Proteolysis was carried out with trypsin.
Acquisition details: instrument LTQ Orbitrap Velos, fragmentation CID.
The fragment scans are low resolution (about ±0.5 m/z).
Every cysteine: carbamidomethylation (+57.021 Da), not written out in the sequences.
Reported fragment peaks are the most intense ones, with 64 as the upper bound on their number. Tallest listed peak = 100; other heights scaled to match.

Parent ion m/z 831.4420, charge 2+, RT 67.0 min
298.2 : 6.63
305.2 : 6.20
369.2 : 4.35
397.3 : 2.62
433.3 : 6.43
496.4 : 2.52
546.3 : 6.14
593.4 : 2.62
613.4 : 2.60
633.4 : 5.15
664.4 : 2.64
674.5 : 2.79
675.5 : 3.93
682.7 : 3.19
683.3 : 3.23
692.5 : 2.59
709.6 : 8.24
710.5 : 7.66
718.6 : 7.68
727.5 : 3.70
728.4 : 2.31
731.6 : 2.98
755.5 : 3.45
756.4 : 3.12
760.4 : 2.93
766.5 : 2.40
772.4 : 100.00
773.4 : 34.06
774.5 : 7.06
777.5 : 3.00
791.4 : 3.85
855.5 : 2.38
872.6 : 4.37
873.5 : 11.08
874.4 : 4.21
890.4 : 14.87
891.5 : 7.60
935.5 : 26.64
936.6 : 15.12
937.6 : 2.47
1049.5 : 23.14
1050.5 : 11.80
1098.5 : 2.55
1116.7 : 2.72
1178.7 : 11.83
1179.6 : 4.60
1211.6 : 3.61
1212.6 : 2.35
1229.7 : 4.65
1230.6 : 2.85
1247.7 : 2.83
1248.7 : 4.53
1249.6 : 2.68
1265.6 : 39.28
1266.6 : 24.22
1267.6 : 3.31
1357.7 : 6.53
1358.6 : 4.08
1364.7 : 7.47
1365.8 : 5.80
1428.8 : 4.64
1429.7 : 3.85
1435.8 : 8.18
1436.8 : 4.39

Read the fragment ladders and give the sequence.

Converting the precursor at m/z 831.4420 (2+) to neutral mass gives 1660.869 Da.

y series, reading in from the C-terminus, initial value water plus a proton (19.018):
y ion 305.2: +286.2 = unidentified residues
y ion 433.3: +128.1 = K/Q
y ion 546.3: +113.0 = L/I
y ion 675.5: +129.2 = E
y ion 772.4: +96.9 = P
y ion 935.5: +163.1 = Y
y ion 1049.5: +114.0 = N
y ion 1178.7: +129.2 = E
y ion 1265.6: +86.9 = S
y ion 1364.7: +99.1 = V
y ion 1435.8: +71.1 = A
Step from the last y ion to MH+: 226.1 = perhaps E + P, or L/I + L/I (order unknown)

b ladder, starting at 1.007 for a proton, read from the N-terminus:
b ion 298.2: +297.2 = perhaps C(+57.02) + H (order unknown)
b ion 397.3: +99.1 = V
b ion 613.4: +216.1 = perhaps D + T, or E + S (order unknown)
b ion 727.5: +114.1 = N
b ion 890.4: +162.9 = Y
b ion 1116.7: +226.3 = perhaps E + P, or L/I + L/I (order unknown)
b ion 1229.7: +113.0 = L/I
b ion 1357.7: +128.0 = K/Q
b ion 1428.8: +71.1 = A
Gap between the last b ion and the whole peptide (MH+, less water): 215.1 = perhaps K/Q + S, or N + T (order unknown)

The steps fix (226.1 Da)AVSENYPEL(K/Q)A(215.1 Da), where a mass stands for residues that they leave open. Each L may be isoleucine.

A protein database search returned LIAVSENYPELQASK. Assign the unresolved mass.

226.1: LI, 226.168 by calculation
215.1: SK, 215.127 by calculation
Calculated mass 1660.867 Da; observed 1660.869 Da.

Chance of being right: 99%
Labelled peaks:
- b3, 298.2
- y3, 305.2
- a4, 369.2
- b4, 397.3
- y4, 433.3
- y5, 546.3
- b6, 613.4
- y11^2, 633.4
- y6, 675.5
- y13-H2O^2 or b7-H2O, 709.6
- y13^2, 718.6
- b7, 727.5
- y7, 772.4
- y7 isotope, 773.4
- b8-H2O, 872.6
- b8-NH3, 873.5
- b8-NH3 isotope, 874.4
- b8, 890.4
- b8 isotope, 891.5
- y8, 935.5
- y8 isotope, 936.6
- y9, 1049.5
- y9 isotope, 1050.5
- b10-H2O, 1098.5
- b10, 1116.7
- y10, 1178.7
- y10 isotope, 1179.6
- b11-H2O, 1211.6
- b11, 1229.7
- b11 isotope, 1230.6
- y11-NH3, 1248.7
- y11-NH3 isotope, 1249.6
- y11, 1265.6
- y11 isotope, 1266.6
- b12, 1357.7
- b12 isotope, 1358.6
- y12, 1364.7
- y12 isotope, 1365.8
- b13, 1428.8
- b13 isotope, 1429.7
- y13, 1435.8
- y13 isotope, 1436.8